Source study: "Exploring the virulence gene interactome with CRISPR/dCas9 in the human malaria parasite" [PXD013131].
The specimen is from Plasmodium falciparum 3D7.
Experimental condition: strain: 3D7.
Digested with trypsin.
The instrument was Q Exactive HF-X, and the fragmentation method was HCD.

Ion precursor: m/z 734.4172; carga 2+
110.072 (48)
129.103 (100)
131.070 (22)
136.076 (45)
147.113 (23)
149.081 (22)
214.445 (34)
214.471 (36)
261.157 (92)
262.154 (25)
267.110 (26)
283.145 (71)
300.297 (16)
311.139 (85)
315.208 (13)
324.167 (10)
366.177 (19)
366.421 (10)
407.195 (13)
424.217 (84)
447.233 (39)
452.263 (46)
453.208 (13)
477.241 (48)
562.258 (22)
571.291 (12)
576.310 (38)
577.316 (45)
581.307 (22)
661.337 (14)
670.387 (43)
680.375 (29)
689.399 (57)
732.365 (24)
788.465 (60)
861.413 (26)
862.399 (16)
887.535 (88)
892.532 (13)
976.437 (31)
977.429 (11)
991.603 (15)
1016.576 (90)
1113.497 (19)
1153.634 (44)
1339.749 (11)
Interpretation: KSVHEVVLVGGSTR
Confidence: high, 99%
PTMs: none
Theoretical neutral mass: 1466.8205 Da
Bond coverage: 8 of 13
From protein: Heat shock 70 kDa protein (P11144)
Location: 342-355
Observed mass: 1466.820 Da
Residues whose order the peaks leave open: S2-V3, G10-R14
Peak labels: {"y5+": 477.241, "y6+": 576.310, "y7+": 689.399, "y8+": 788.465, "y9+": 887.535, "y10+": 1016.576, "y11+": 1153.634, "y11++": 577.316, "y13+": 1339.749, "b3+": 315.208, "b4+": 452.263, "b5+": 581.307, "b6+": 680.375, "b8+": 892.532, "b9+": 991.603, "int. SVH": 324.167, "int. VHE": 366.177, "int. SVHE": 453.208, "imm(H)": 110.072}